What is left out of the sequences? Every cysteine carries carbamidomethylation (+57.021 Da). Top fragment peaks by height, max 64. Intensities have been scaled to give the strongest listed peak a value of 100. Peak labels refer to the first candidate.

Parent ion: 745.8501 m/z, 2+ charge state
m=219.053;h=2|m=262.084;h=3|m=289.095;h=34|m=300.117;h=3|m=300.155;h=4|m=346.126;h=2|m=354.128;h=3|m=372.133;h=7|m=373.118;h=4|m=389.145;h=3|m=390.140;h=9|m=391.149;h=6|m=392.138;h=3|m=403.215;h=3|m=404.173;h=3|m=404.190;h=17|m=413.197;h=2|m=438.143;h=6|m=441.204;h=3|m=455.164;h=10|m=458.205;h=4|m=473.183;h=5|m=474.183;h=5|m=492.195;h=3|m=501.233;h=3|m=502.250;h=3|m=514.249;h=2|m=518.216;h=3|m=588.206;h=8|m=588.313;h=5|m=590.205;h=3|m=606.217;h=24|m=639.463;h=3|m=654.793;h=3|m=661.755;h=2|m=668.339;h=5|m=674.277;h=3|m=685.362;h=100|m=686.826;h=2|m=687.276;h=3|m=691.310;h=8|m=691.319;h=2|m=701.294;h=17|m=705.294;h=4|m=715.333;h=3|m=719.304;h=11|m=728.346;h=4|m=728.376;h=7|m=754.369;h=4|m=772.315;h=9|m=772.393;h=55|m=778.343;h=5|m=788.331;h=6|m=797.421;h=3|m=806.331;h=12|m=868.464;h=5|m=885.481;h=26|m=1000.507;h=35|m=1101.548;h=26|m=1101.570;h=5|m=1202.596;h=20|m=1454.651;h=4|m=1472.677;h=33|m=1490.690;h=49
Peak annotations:
* 289.095 = b3
* 372.133 = b4-H2O
* 390.140 = b4
* 404.190 = y3
* 473.183 = b5-H2O
* 588.206 = b6-H2O
* 588.313 = y5
* 606.217 = b6
* 668.339 = y6-NH3
* 685.362 = y6
* 691.310 = a7
* 701.294 = b7-H2O
* 719.304 = b7
* 772.393 = y7
* 778.343 = a8
* 788.331 = b8-H2O
* 806.331 = b8
* 885.481 = y8
* 1000.507 = y9
* 1101.548 = y10
* 1202.596 = y11
* 1490.690 = parent
Match: CGATTDLSPAINDR, 0.99
PTMs: only the fixed ones
Elemental formula: C59H99N19O24S
Monoisotopic mass: 1489.6831 Da
Protein match: Xanthine dehydrogenase large subunit (CCNA_02701, A0A0H3CAI4)
Residues: 311-324
Order not shown by the fragments: C1-A3, A10-I11, N12-R14

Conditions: The analysed material came from Caulobacter vibrioides NA1000. The protease here was trypsin. The instrument used was timsTOF Pro.